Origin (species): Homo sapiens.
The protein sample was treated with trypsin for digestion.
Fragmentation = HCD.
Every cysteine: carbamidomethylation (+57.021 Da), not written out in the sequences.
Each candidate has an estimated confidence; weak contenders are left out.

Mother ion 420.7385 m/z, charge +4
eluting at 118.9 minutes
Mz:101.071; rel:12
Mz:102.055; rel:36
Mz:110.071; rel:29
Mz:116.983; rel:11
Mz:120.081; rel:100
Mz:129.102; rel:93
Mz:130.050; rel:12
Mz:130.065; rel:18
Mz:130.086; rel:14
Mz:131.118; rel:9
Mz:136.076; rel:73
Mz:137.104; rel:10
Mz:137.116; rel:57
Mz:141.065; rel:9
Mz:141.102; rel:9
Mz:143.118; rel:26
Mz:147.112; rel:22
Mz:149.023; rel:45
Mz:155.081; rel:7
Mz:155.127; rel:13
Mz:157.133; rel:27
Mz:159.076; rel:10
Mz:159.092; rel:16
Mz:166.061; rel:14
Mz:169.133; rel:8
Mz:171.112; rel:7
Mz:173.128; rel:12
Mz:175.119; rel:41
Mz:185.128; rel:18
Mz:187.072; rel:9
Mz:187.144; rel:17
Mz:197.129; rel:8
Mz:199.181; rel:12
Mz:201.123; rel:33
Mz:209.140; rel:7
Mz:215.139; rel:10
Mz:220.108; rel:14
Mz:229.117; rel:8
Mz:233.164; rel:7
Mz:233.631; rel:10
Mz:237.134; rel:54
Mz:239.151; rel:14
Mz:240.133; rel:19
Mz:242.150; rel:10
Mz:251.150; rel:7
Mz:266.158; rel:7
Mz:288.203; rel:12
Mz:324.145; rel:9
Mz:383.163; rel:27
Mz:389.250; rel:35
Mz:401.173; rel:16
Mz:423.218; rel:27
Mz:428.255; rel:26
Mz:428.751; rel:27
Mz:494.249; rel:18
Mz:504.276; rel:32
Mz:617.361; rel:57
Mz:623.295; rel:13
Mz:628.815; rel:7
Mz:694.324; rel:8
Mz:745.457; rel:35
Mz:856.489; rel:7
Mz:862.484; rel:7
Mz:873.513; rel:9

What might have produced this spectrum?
{"VHWAEALQKLDTIR": "high"}

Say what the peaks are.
{"immonium Q": 101.07, "immonium E": 102.06, "immonium H": 110.07, "immonium W": 159.09, "y1": 175.12, "a2": 209.14, "b2": 237.13, "y2": 288.20, "y3": 389.25, "b3": 423.22, "y7-H2O++": 428.26, "y7-NH3++": 428.75, "b4": 494.25, "y4": 504.28, "y5": 617.36, "b5": 623.30, "b6": 694.32, "y6": 745.46, "y7-NH3": 856.49, "y7": 873.51}

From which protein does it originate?
B box and SPRY domain-containing protein (BSPRY, Q5W0U4), residues 148 to 161.

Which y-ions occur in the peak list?
y1, y2, y3, y4, y5, y6 and y7.